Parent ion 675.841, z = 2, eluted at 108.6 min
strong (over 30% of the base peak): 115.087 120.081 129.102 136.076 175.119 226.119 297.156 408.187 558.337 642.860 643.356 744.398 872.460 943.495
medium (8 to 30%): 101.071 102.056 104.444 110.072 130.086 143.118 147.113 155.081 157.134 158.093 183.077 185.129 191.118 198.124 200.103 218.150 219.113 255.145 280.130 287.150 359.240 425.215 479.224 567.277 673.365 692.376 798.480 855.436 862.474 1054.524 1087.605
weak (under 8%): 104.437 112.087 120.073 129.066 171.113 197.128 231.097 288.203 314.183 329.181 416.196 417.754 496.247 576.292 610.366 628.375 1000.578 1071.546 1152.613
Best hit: [Gln->pyro-Glu]-QAPQAQADAQAIR
Posterior probability: 0.99
Mods: cyclisation to pyroglutamate on the N-terminus; Chemical formula: C56H91N19O20; Calculated monoisotopic mass: 1349.6688 Da; Bond coverage: 10 of 12; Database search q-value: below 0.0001; Source protein: Thiamine pyrophosphate enzyme, N-terminal TPP binding domain protein (L490_1195, A0ABR4R858); Residues the ladder does not order: Q1-A2, A9-Q10
Peak identities:
y1 +R 175.119
y2 +I 288.203
y3 +A 359.240
y5 +AQ 558.337
y6 +D 673.365
y7 +A 744.398
y8 +Q 872.460
y9 +A 943.495
y10 +Q 1071.546
b2 +[Gln->pyro-Glu]-QA 183.077
b3 +P 280.130
b4 +Q 408.187
b5 +A 479.224
y1-NH3 158.093
y8-NH3 855.436
y10-NH3 1054.524
y11-NH3++ 576.292
a2 155.081
int. APQ 297.156
int. PQAQ 425.215
Imm-Q 101.071
Imm-R-NH3 112.087

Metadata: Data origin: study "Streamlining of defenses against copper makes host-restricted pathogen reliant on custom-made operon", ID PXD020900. Organism(s): Bordetella bronchiseptica. Sample details: material: cells; medium: Stainer-Scholte medium. The sample was digested using trypsin. What were the spectra measured on? Q Exactive.